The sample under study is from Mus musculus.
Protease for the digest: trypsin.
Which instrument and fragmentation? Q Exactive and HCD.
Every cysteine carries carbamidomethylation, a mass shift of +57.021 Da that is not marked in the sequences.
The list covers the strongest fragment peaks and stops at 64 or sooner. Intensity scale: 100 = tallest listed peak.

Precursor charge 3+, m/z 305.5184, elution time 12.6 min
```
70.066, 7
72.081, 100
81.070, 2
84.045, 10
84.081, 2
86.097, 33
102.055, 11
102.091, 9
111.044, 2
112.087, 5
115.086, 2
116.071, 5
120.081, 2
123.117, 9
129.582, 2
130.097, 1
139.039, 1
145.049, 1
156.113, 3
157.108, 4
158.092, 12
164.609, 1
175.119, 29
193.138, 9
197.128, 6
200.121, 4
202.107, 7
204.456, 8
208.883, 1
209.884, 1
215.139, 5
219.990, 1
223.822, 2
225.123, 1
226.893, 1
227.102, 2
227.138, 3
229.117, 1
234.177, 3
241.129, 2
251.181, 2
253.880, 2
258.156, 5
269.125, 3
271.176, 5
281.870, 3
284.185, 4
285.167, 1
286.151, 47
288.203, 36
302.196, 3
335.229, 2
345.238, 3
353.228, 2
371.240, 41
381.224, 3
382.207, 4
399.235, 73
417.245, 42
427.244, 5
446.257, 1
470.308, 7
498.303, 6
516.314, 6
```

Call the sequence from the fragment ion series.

Neutral precursor mass: 913.533 Da, from m/z 305.5184 at charge 3+.

From the C-terminus, the y series, with water plus one proton (19.018) as its origin:
y1 175.119: +156.101 = R
y2 288.203: +113.084 = L/I
y3 417.245: +129.042 = E
y4 516.314: +99.069 = V
Gap from the last y ion to MH+: 398.23 = an unassigned stretch

Series: b; read from: N-terminus; start: a proton (1.007):
b2 286.151: +285.144 = a gap, perhaps E + R, or V + W
b3 399.235: +113.084 = L/I
b4 498.303: +99.068 = V
Between the last b ion and the whole peptide (MH+ - H2O): 398.23 = an unassigned stretch

What the steps support is [285.144]LVELR; they leave the rest open. L stands for leucine or isoleucine, which have the same mass.

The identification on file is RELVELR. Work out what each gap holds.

- RE: calculated 285.144, observed 285.144
Whole peptide: calculated 913.535 Da, measured 913.533.

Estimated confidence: 99%
Marked peaks: {"72.081": "Imm-V", "84.045": "Imm-E-H2O", "86.097": "Imm-L/I", "102.055": "Imm-E", "112.087": "Imm-R-NH3", "157.108": "y1-H2O+", "158.092": "y1-NH3+", "175.119": "y1+", "200.121": "b3++", "229.117": "int. VE", "258.156": "a2+", "269.125": "b2-NH3+", "271.176": "y2-NH3+", "286.151": "b2+", "288.203": "y2+", "371.240": "a3+", "381.224": "b3-H2O+", "382.207": "b3-NH3+", "399.235": "b3+", "417.245": "y3+", "470.308": "a4+", "498.303": "b4+", "516.314": "y4+"}